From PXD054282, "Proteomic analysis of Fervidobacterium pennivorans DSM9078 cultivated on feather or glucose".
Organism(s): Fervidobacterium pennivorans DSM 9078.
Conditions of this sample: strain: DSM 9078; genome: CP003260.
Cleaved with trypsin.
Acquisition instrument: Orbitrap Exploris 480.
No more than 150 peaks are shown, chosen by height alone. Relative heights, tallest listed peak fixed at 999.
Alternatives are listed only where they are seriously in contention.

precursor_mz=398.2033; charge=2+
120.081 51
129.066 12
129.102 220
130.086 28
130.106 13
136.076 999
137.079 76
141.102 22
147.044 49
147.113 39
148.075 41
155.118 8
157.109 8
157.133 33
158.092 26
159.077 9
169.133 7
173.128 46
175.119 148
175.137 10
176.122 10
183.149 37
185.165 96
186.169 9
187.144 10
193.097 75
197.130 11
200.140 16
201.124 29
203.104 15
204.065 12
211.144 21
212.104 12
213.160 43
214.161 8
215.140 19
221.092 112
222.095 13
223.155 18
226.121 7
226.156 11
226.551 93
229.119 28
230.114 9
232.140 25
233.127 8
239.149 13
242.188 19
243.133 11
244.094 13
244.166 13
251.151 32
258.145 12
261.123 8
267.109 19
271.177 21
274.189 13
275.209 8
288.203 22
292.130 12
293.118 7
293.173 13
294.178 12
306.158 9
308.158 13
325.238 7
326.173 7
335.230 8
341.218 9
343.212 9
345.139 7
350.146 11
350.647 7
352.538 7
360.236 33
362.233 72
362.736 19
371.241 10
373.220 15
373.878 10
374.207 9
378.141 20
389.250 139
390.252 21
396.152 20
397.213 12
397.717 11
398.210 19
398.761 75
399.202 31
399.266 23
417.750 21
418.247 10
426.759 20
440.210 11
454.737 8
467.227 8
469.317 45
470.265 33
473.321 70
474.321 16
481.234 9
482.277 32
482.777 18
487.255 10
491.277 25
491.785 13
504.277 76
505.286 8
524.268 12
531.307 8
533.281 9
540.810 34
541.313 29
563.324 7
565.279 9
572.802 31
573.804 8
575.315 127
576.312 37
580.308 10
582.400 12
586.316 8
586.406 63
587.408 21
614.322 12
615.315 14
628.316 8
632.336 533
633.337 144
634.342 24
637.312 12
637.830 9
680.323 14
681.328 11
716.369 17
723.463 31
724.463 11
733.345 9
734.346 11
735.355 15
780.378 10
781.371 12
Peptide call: YGADTLR
Confidence: secure
Other candidates: none
Modified residues: none
Formula: C34H54N10O12
Error: -0.3 ppm
Bond coverage: 6 of 6
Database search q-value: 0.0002
Order not fixed by the main ion series: none
Fragment ions: 136.076 imm(Y), 632.336 y6, 175.119 y1, 633.337 y6 iso1, 389.250 y3, 575.315 y5, 221.092 b2, 137.079 imm(Y) iso1, 504.277 y4, 193.097 a2, 158.092 y1-NH3, 634.342 y6 iso2, 288.203 y2, 390.252 y3 iso1, 271.177 y2-NH3, 215.140 int. TL, 615.315 y6-NH3, 244.094 int. GAD, 308.158 y6-NH3²⁺, 222.095 b2 iso1, 614.322 y6-H2O, 129.066 int. GA, 292.130 b3, 197.130 int. TL-H2O, 487.255 y4-NH3, 176.122 y1 iso1, 371.241 y3-H2O, 187.144 int. TL-CO, 157.109 y1-H2O, 345.139 int. GADT
Apparently also in the isolation window: IVEEHILKGR (3+), giving 213.160 b2, 232.140 y2, 360.236 y3, 473.321 y4, 586.406 y5, 723.463 y6